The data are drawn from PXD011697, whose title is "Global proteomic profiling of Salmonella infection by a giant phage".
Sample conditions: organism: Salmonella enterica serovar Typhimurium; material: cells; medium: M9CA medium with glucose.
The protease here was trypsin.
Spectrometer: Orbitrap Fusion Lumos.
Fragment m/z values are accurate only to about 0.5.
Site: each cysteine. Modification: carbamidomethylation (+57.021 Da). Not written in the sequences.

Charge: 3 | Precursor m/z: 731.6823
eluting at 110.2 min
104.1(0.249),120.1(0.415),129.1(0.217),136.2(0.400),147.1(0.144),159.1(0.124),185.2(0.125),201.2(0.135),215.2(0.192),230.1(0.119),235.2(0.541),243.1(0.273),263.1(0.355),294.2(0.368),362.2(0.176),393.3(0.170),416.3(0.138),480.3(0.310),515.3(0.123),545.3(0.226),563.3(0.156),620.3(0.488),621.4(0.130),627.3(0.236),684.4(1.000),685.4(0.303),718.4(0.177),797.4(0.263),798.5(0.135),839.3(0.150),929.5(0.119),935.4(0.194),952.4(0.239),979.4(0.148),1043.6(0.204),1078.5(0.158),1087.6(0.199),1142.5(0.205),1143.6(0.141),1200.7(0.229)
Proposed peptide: GANFGYDNLVVDMLGFSVM[+15.9949]K (0.99)
Elemental formula: C98H149N23O30S2
Intensity explained: 62%
Cleavages seen: 13 of 19
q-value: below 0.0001
Precursor neutral mass: 2192.025 Da
Residues whose order the peaks leave open: G1-A2, F4-N8, D12-M13
Annotated peaks: 147.1 (y1), 294.2 (y2), 393.3 (y3), 480.3 (y4), 627.3 (y5), 684.4 (y6), 797.4 (y7), 1043.6 (y9), 1142.5 (y10), 129.1 (b2), 243.1 (b3), 839.3 (b8), 952.4 (b9), 935.4 (b9-NH3), 215.2 (a3), 362.2 (a4), 104.1 (immonium M), 120.1 (immonium F), 136.2 (immonium Y), 685.4 (y6 13C), 798.5 (y7 13C), 1143.6 (y10 13C)